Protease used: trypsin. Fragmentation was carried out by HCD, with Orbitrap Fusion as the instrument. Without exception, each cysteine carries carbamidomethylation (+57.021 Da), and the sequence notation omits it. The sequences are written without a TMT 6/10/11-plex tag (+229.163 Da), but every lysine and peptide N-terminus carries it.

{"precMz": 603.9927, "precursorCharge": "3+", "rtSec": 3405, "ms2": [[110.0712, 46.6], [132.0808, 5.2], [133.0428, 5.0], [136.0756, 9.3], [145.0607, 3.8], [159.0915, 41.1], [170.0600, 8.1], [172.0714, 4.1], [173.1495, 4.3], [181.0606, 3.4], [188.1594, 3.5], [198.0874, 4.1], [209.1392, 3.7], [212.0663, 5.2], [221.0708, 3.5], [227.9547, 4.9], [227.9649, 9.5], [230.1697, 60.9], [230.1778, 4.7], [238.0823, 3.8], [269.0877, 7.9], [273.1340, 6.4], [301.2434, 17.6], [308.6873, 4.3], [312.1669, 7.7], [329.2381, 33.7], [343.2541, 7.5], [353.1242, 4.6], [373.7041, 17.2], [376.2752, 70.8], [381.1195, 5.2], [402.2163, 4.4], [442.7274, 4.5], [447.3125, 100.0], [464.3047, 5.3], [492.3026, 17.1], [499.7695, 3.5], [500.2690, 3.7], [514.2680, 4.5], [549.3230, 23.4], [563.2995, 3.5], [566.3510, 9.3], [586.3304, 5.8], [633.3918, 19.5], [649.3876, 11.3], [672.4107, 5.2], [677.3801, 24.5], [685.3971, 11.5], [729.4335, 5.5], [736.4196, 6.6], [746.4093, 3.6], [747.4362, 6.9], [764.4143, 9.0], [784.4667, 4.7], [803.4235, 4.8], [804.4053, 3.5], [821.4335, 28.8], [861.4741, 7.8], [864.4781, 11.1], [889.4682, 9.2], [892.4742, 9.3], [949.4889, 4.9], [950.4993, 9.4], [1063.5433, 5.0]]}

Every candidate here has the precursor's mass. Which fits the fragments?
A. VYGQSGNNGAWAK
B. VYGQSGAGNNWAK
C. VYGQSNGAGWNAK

(B)
Matched b and y ions stand at 9 for A, 14 for B and 9 for C.

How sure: near certain
Fragment assignments:
376.28	y1
447.31	y2
633.39	y3
747.44	y4
861.47	y5
329.24	b1
492.30	b2
549.32	b3
677.38	b4
764.41	b5
821.43	b6
892.47	b7
949.49	b8
1063.54	b9
308.69	y3-NH3++
746.41	b5-H2O
803.42	b6-H2O
804.41	b6-NH3
301.24	a1
464.30	a2
649.39	a4
736.42	a5
864.48	a7
145.06	internal SG
172.07	internal GN
136.08	imm(Y)
159.09	imm(W)
230.17	whole tag